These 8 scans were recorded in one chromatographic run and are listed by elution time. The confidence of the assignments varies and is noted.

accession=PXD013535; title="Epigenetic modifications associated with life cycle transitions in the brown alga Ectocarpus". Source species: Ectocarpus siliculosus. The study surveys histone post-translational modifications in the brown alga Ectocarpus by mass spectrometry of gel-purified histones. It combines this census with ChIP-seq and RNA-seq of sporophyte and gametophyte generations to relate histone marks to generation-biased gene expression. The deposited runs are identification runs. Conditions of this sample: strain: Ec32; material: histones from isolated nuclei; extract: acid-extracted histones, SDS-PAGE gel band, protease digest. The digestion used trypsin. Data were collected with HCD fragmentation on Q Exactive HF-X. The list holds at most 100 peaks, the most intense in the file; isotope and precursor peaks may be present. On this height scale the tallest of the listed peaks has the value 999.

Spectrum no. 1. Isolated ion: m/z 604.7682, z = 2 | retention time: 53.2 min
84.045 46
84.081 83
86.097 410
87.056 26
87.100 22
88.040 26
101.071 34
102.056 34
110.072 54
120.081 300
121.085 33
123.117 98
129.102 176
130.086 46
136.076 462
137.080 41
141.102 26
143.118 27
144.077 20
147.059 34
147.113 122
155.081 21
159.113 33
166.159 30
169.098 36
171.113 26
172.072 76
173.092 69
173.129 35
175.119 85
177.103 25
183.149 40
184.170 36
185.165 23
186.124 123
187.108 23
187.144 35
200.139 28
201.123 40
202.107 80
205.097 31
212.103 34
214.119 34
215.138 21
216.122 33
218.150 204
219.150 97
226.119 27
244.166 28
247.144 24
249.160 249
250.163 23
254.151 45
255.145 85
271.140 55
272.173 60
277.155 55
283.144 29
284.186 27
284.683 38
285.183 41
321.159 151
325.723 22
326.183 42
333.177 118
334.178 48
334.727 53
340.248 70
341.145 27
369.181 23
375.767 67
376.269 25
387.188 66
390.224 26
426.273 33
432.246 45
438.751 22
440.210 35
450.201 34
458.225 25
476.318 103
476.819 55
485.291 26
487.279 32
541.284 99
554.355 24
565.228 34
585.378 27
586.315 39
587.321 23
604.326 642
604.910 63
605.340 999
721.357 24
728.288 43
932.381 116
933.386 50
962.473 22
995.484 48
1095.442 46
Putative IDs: {"IYGFYDEC[Propionamide]K": "leaning"}
Fragment ions:
mz,ion
147.113,y1
321.159,y2
450.201,y3
565.228,y4
728.288,y5
932.381,y7
1095.442,y8
277.155,b2
129.102,y1-H2O
130.086,y1-NH3
249.160,a2
84.045,Imm-E-H2O
84.081,Imm-K-NH3
86.097,Imm-L/I
88.040,Imm-D
102.056,Imm-E
120.081,Imm-F
136.076,Imm-Y
87.100,Imm-L/I isotope
121.085,Imm-F isotope
137.080,Imm-Y isotope
250.163,a2 isotope
933.386,y7 isotope

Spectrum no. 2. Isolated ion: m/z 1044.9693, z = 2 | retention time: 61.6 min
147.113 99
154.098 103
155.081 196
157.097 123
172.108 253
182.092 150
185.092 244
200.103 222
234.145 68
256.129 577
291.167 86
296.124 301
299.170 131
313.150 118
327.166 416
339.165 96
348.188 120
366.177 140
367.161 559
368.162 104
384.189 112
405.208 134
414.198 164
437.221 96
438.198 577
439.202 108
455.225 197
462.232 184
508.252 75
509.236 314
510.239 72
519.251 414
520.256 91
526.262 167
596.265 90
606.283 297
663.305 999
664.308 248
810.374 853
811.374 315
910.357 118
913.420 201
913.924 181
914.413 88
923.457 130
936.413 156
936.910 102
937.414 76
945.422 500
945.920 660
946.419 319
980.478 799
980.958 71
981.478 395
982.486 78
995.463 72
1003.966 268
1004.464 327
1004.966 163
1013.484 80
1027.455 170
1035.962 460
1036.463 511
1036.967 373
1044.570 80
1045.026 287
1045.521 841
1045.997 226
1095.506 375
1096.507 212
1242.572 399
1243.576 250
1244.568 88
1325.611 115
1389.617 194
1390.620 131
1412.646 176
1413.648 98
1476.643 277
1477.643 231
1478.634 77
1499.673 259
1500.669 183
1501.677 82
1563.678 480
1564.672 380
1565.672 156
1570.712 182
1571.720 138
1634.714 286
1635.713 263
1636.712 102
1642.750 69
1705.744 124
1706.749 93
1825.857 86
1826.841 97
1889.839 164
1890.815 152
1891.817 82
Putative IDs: {"QAP[Oxidation]AAASSM[Oxidation]FDGLFGSGGGGGSK": "fairly confident"}
Bond coverage: 21 of 22 | Taxon: Ectocarpus siliculosus
Fragment ions:
mz,ion
147.113,y1
234.145,y2
291.167,y3
348.188,y4
405.208,y5
462.232,y6
519.251,y7
606.283,y8
663.305,y9
810.374,y10
923.457,y11
980.478,y12
1095.506,y13
1242.572,y14
1389.617,y15
1476.643,y16
1563.678,y17
1634.714,y18
1705.744,y19
1889.839,y21
945.422,y21++
200.103,b2
313.150,b3
384.189,b4
455.225,b5
526.262,b6
1325.611,y15-CH4SO
1412.646,y16-CH4SO
1499.673,y17-CH4SO
1570.712,y18-CH4SO
913.420,y21-CH4SO++
936.413,y21-H2O++
182.092,b2-H2O
296.124,b3-NH3
366.177,b4-H2O
367.161,b4-NH3
437.221,b5-H2O
438.198,b5-NH3
508.252,b6-H2O
509.236,b6-NH3
596.265,b7-NH3
172.108,a2
1035.962,p-H2O++
157.097,int. AP[Oxidation]-CO
185.092,int. AP[Oxidation]
256.129,int. AP[Oxidation]A
327.166,int. AP[Oxidation]AA
414.198,int. P[Oxidation]AAAS
368.162,b4-NH3 isotope
439.202,b5-NH3 isotope
510.239,b6-NH3 isotope
520.256,y7 isotope
664.308,y9 isotope
811.374,y10 isotope
913.924,y21-CH4SO++ isotope
936.910,y21-H2O++ isotope
937.414,y21-H2O++ 2nd isotope
945.920,y21++ isotope
946.419,y21++ 2nd isotope
981.478,y12 isotope
982.486,y12 2nd isotope
1036.463,p-H2O++ isotope
1036.967,p-H2O++ 2nd isotope
1096.507,y13 isotope
1243.576,y14 isotope
1390.620,y15 isotope
1413.648,y16-CH4SO isotope
1477.643,y16 isotope
1478.634,y16 2nd isotope
1500.669,y17-CH4SO isotope
1501.677,y17-CH4SO 2nd isotope
1564.672,y17 isotope
1565.672,y17 2nd isotope
1571.720,y18-CH4SO isotope
1635.713,y18 isotope
1636.712,y18 2nd isotope
1706.749,y19 isotope

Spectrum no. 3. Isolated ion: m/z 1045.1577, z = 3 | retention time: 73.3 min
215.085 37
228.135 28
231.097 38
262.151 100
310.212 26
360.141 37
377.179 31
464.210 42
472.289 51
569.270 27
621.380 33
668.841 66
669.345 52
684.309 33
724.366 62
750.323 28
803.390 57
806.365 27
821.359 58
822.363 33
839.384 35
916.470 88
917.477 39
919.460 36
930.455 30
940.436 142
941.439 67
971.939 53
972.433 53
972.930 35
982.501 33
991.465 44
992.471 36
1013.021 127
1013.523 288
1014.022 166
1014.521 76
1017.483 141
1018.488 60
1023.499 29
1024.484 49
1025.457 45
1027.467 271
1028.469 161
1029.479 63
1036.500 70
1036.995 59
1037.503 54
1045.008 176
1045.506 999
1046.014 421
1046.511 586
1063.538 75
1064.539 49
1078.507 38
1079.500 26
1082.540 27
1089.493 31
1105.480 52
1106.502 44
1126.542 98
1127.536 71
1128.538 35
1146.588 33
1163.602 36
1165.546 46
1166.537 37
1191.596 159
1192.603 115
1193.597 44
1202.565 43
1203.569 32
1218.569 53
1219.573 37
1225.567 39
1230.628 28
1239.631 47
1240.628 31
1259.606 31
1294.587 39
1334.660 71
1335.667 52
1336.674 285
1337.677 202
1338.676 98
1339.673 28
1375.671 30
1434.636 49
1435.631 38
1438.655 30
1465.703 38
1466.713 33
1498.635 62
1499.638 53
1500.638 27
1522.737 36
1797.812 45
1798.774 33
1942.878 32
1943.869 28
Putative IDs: {"EASESGPM[Dioxidation]KGVIGYTEEPLVSTDFISDSR": "leaning"}
Fragment ions:
mz,ion
262.151,y2
377.179,y3
464.210,y4
724.366,y6
839.384,y7
940.436,y8
1027.467,y9
1126.542,y10
1239.631,y11
1336.674,y12
668.841,y12++
1465.703,y13
1105.480,b11
1218.569,b12
1438.655,b14
1797.812,b17
310.212,int. PLV
360.141,int. TEE
669.345,y12++ isotope
941.439,y8 isotope
1028.469,y9 isotope
1029.479,y9 2nd isotope
1127.536,y10 isotope
1128.538,y10 2nd isotope
1219.573,b12 isotope
1240.628,y11 isotope
1337.677,y12 isotope
1338.676,y12 2nd isotope
1339.673,y12 3rd isotope
1466.713,y13 isotope

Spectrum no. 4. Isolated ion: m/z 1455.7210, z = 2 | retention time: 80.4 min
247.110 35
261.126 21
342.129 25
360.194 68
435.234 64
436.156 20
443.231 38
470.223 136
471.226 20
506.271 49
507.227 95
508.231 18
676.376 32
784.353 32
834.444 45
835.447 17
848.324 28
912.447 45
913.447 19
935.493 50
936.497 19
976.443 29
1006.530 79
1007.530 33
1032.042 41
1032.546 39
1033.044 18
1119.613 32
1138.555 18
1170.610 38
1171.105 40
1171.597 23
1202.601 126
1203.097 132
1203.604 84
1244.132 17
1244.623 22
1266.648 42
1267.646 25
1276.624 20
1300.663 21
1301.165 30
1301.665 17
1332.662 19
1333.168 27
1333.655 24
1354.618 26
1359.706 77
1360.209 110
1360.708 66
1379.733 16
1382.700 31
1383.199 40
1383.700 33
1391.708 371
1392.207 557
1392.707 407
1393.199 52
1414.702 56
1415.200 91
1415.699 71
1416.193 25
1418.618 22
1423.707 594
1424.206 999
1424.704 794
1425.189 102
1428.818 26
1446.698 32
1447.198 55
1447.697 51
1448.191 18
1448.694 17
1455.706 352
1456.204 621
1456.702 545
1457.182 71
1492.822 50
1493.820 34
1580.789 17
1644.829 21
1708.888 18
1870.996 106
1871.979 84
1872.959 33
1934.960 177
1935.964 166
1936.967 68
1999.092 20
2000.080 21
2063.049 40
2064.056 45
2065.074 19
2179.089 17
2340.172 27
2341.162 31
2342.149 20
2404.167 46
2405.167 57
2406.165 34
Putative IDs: {"VMLM[Dioxidation]PEDKPETDLIM[Oxidation]IATGTGIAPYR": "leaning", "VM[Dioxidation]LMPEDKPETDLIM[Oxidation]IATGTGIAPYR": "doubtful"}
The site of the modification is ambiguous.
Taxon: Ectocarpus siliculosus
Fragment ions for the first candidate:
mz,ion
435.234,y3
506.271,y4
676.376,y6
834.444,y8
935.493,y9
1006.530,y10
1119.613,y11
1266.648,y12
1379.733,y13
1492.822,y14
1708.888,y16
1032.042,y19++
1202.601,y22++
507.227,b4
976.443,b8
1418.618,b12
1428.818,y14-CH4SO
1870.996,y18-CH4SO
1999.092,y19-CH4SO
1170.610,y22-CH4SO++
2341.162,b22-CH4SO
1423.707,p-CH4SO++
1446.698,p-H2O++
1455.706,p++
342.129,int. PED
470.223,int. PEDK
471.226,int. PEDK isotope
508.231,b4 isotope
835.447,y8 isotope
936.497,y9 isotope
1007.530,y10 isotope
1032.546,y19++ isotope
1033.044,y19++ 2nd isotope
1171.105,y22-CH4SO++ isotope
1171.597,y22-CH4SO++ 2nd isotope
1203.097,y22++ isotope
1203.604,y22++ 2nd isotope
1267.646,y12 isotope
1424.206,p-CH4SO++ isotope
1424.704,p-CH4SO++ 2nd isotope
1447.198,p-H2O++ isotope
1447.697,p-H2O++ 2nd isotope
1448.191,p-H2O++ 3rd isotope
1456.204,p++ isotope
1456.702,p++ 2nd isotope
1493.820,y14 isotope
2000.080,y19-CH4SO isotope
2342.149,b22-CH4SO isotope

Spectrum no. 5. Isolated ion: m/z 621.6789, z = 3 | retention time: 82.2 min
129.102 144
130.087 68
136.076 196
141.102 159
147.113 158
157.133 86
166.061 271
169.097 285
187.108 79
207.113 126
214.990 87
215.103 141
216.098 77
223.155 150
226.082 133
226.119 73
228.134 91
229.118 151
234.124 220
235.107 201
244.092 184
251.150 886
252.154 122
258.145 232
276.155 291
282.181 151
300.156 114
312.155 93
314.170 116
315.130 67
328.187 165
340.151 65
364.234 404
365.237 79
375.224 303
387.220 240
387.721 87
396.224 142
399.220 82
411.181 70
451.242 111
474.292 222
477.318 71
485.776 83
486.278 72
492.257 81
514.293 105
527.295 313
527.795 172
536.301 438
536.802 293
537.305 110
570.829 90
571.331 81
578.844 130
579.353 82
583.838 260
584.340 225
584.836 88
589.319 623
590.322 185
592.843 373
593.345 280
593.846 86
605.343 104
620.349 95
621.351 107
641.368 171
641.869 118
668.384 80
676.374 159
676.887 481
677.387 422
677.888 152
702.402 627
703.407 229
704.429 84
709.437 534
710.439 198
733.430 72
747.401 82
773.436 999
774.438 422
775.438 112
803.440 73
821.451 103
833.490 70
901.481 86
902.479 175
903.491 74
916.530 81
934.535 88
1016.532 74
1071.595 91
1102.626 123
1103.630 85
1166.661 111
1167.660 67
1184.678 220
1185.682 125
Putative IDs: {"YAVASALAATAVPALVM[Oxidation]AR selected as M+1": "confident"}
Bond coverage: 6 of 18 | Taxon: Ectocarpus siliculosus
Fragment ions:
mz,ion
492.257,y4
605.343,y5
773.436,y7
387.220,y7++
235.107,b2
676.374,b7
747.401,b8
709.437,y7-CH4SO
514.293,y10-NH3++
641.368,y13-H2O++
676.887,y14-H2O++
901.481,b10-H2O
1071.595,b12-H2O
207.113,a2
258.145,int. VAS
282.181,int. PAL
136.076,Imm-Y
387.721,y7++ isotope
641.869,y13-H2O++ isotope
677.387,y14-H2O++ isotope
677.888,y14-H2O++ 2nd isotope
710.439,y7-CH4SO isotope
774.438,y7 isotope
775.438,y7 2nd isotope
902.479,b10-H2O isotope

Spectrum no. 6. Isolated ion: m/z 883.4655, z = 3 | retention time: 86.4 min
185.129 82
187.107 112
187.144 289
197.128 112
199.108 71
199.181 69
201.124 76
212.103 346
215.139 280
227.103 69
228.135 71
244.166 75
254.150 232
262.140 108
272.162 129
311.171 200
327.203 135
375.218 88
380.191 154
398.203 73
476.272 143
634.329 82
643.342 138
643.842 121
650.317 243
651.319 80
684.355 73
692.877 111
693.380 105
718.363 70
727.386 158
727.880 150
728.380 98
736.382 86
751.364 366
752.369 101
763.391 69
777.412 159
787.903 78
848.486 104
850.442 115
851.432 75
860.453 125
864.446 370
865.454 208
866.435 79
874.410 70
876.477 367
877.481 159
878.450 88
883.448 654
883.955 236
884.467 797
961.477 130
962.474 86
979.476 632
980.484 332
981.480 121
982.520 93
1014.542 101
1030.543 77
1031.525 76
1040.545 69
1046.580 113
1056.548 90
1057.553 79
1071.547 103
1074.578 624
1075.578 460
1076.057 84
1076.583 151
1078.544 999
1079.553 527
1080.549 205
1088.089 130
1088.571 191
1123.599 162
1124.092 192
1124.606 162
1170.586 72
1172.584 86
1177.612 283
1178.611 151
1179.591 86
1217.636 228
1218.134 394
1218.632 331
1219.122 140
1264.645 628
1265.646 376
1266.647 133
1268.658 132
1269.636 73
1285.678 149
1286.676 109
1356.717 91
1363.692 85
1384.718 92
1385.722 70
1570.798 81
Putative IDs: {"LTGMAFRVPTPNVSVVDLTC[Propionamide]TLDK": "leaning"}
Fragment ions:
mz,ion
262.140,y2
375.218,y3
476.272,y4
650.317,y5
751.364,y6
864.446,y7
979.476,y8
1078.544,y9
1177.612,y10
1264.645,y11
787.903,y14++
1014.542,y18++
1088.089,y19++
1123.599,y20++
1217.636,y22++
215.139,b2
272.162,b3
777.412,b7
876.477,b8
1074.578,b10
1285.678,b12
643.342,b12++
692.877,b13++
736.382,b14++
961.477,y8-H2O
878.450,y16-NH3++
197.128,b2-H2O
254.150,b3-H2O
1268.658,b12-NH3
634.329,b12-H2O++
684.355,b13-NH3++
727.386,b14-H2O++
187.144,a2
244.166,a3
848.486,a8
1046.580,a10
187.107,int. VS
199.108,int. PT
212.103,int. PN
311.171,int. PNV
398.203,int. PNVS
643.842,b12++ isotope
651.319,y5 isotope
693.380,b13++ isotope
752.369,y6 isotope
865.454,y7 isotope
877.481,b8 isotope
962.474,y8-H2O isotope
980.484,y8 isotope
981.480,y8 2nd isotope
1075.578,b10 isotope
1076.583,b10 2nd isotope
1079.553,y9 isotope
1080.549,y9 2nd isotope
1124.092,y20++ isotope
1178.611,y10 isotope
1218.134,y22++ isotope
1218.632,y22++ 2nd isotope
1265.646,y11 isotope
1266.647,y11 2nd isotope
1286.676,b12 isotope

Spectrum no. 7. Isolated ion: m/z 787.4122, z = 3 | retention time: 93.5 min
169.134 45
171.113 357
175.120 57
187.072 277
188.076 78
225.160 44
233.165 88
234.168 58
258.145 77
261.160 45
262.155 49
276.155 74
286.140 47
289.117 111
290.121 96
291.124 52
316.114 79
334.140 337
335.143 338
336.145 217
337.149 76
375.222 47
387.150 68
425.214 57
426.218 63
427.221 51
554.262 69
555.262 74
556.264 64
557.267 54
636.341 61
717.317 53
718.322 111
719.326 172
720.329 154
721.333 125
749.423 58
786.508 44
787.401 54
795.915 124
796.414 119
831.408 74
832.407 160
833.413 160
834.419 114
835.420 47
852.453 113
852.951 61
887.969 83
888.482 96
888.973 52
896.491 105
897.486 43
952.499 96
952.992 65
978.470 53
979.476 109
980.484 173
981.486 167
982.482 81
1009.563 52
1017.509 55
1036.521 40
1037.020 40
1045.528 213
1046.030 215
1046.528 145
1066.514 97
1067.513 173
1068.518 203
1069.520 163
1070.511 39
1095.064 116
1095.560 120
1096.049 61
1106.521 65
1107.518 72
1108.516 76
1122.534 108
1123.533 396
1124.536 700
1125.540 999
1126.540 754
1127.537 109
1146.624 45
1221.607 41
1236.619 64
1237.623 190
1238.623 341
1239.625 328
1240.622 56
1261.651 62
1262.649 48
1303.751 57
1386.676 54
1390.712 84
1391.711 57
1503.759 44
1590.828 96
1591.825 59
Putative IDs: {"AVVGEEALSLEDHLFLNFVEK selected as M+1": "confident"}
Bond coverage: 16 of 20 | Taxon: Ectocarpus siliculosus
Fragment ions:
mz,ion
276.155,y2
375.222,y3
636.341,y5
749.423,y6
896.491,y7
1009.563,y8
1146.624,y9
1261.651,y10
1390.712,y11
1503.759,y12
1590.828,y13
795.915,y13++
852.453,y14++
887.969,y15++
952.499,y16++
1045.528,y18++
1095.064,y19++
171.113,b2
258.145,y2-H2O
1036.521,y18-H2O++
286.140,int. VGE
316.114,int. GEE
387.150,int. GEEA
796.414,y13++ isotope
852.951,y14++ isotope
1037.020,y18-H2O++ isotope
1046.030,y18++ isotope
1046.528,y18++ 2nd isotope
1095.560,y19++ isotope
1262.649,y10 isotope
1391.711,y11 isotope
1591.825,y13 isotope

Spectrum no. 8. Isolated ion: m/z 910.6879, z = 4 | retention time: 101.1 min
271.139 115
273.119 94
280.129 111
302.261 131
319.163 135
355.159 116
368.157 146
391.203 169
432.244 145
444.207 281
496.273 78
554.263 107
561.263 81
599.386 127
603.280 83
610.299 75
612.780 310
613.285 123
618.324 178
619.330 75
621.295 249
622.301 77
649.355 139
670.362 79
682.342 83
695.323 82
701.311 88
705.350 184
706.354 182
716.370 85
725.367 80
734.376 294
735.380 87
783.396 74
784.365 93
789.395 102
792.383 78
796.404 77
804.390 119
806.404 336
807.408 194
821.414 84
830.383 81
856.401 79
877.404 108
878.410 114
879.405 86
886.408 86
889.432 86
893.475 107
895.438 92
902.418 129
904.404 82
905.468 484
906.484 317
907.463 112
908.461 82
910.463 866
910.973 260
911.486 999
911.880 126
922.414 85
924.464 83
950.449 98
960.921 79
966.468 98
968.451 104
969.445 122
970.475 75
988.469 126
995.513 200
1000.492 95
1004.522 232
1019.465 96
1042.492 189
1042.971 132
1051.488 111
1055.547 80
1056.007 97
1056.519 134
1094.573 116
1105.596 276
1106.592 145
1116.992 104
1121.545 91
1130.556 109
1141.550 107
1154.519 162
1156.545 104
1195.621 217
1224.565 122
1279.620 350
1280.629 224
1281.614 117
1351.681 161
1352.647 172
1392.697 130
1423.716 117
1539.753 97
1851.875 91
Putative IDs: no confident match